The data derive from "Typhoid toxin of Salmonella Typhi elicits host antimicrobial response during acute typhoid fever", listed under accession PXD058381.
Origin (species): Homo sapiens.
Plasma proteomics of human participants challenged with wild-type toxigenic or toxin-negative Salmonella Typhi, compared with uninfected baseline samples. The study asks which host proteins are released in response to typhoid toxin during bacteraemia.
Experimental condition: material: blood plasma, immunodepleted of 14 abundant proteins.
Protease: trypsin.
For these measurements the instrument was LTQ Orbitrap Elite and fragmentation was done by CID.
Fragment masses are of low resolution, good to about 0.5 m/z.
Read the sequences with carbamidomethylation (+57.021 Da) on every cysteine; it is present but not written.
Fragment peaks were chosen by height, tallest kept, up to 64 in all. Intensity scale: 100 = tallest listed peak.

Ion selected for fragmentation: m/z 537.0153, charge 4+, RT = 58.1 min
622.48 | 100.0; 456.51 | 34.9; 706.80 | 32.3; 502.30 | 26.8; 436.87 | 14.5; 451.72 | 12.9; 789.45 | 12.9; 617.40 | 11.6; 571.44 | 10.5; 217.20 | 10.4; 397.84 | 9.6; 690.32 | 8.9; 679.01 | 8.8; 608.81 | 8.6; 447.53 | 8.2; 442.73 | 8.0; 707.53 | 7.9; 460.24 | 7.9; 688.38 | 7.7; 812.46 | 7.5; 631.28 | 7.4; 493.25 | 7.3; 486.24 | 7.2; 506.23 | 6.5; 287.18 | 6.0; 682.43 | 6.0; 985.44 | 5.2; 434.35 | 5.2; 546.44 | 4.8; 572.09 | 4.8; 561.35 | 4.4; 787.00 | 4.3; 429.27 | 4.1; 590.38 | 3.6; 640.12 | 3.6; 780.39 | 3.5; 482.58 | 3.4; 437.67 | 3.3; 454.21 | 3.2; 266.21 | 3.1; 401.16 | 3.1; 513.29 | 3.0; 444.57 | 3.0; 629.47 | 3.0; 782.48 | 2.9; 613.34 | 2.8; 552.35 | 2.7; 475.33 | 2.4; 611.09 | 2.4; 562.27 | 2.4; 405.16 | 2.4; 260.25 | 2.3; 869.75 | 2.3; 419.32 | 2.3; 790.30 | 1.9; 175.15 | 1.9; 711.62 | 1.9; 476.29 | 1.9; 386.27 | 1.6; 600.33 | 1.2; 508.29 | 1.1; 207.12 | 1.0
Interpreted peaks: 175.15 = y1, 456.51 = y8^2+, 622.48 = y11^2+, 679.01 = y12^2+, 787.00 = y14^2+, 688.38 = b6, 789.45 = b7, 451.72 = b8^2+, 502.30 = b9^2+, 617.40 = b11^2+, 454.21 = b4-H2O, 260.25 = a2, 790.30 = b7 isotope
Putative peptide: MRPSTDTITVMVEN[+0.9840]SHGLR
Certainty: 40%
Measured neutral mass: 2144.032 Da